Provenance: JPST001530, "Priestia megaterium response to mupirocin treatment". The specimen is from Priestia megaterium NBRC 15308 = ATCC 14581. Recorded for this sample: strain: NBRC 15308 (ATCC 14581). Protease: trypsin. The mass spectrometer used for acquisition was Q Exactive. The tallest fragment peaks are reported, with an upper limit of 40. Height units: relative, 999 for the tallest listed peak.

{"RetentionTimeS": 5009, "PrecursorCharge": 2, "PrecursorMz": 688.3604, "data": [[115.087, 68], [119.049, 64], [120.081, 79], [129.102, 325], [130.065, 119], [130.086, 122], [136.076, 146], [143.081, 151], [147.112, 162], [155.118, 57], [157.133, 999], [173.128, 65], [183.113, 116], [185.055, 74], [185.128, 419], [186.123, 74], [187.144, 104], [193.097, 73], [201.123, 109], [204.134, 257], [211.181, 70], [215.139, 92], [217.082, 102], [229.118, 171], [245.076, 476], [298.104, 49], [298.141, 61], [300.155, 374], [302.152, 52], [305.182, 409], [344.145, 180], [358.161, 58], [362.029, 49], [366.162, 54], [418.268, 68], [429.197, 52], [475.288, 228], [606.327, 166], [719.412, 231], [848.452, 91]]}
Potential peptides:
1. ALDEVELMGLTGK (confidence 99%)
Modifications: none
Error: -0.2 ppm
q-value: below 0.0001
From protein: ATP-dependent DNA helicase (pcrA, A0A0B6AB41)
Location: 444-456
Taxon: Priestia megaterium
Measured neutral mass: 1374.706 Da
Order not shown by the fragments: A1-L2
Peaks accounted for: 147.112 (y1); 204.134 (y2); 305.182 (y3); 418.268 (y4); 475.288 (y5); 606.327 (y6); 719.412 (y7); 848.452 (y8); 185.128 (b2); 300.155 (b3); 429.197 (b4); 129.102 (y1-18); 130.086 (y1-17); 186.123 (y2-18); 157.133 (a2); 187.144 (LT-28 internal); 201.123 (LD-28 internal); 215.139 (LT internal); 217.082 (DE-28 internal); 229.118 (LD internal); 245.076 (DE internal); 302.152 (LMG internal); 344.145 (DEV internal); 358.161 (LDE internal)